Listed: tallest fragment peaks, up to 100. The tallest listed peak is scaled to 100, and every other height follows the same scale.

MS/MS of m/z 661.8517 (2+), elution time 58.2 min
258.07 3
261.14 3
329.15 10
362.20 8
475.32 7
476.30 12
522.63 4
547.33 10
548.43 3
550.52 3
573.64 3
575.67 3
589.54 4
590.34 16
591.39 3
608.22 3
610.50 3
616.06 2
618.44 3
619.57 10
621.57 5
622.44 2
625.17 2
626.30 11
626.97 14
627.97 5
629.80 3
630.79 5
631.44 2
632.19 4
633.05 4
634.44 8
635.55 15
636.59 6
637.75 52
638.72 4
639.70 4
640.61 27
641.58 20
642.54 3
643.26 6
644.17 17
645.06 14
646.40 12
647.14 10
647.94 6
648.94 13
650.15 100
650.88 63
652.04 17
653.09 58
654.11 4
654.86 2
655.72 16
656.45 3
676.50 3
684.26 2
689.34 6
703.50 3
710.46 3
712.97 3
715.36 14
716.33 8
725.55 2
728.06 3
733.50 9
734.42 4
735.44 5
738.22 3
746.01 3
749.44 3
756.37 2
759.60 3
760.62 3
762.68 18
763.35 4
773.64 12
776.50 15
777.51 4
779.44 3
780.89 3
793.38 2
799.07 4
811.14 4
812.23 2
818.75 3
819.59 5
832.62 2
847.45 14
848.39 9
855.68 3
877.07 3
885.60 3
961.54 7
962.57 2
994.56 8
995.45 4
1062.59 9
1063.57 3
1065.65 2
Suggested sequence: [Carbamyl]-TLAFASVDLTNK (confidence 0.90)
Chemical formula: C58H95N15O20
Bond coverage: 9 of 11
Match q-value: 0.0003
Species: Mus musculus
Observed mass: 1321.689 Da
Fragment matches: 653.09 [precursor-H2O++]; 590.34 [y5]; 776.50 [y7]; 715.36 [b7-H2O]; 847.45 [y8]; 476.30 [b4]; 547.33 [b5]; 329.15 [b3]; 1062.59 [b10]; 733.50 [b7]; 994.56 [y9]; 362.20 [y3]; 634.44 [b6]; 716.33 [b7-H2O 13C]; 961.54 [b9]; 475.32 [y4]; 689.34 [y6]; 995.45 [y9 13C]; 777.51 [y7 13C]; 734.42 [b7 13C]; 548.43 [b5 13C]; 591.39 [y5 13C]; 261.14 [y2]; 1063.57 [b10 13C]; 962.57 [b9 13C]; 1065.65 [y10]

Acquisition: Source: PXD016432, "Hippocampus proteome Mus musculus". Source species: Mus musculus. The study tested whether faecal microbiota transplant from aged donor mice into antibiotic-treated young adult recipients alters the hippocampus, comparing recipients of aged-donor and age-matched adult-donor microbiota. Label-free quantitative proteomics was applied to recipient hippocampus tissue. Digestion of the proteins employed trypsin. Setup: Orbitrap Fusion ETD, CID. Expect fragment mass errors of up to 0.5 m/z.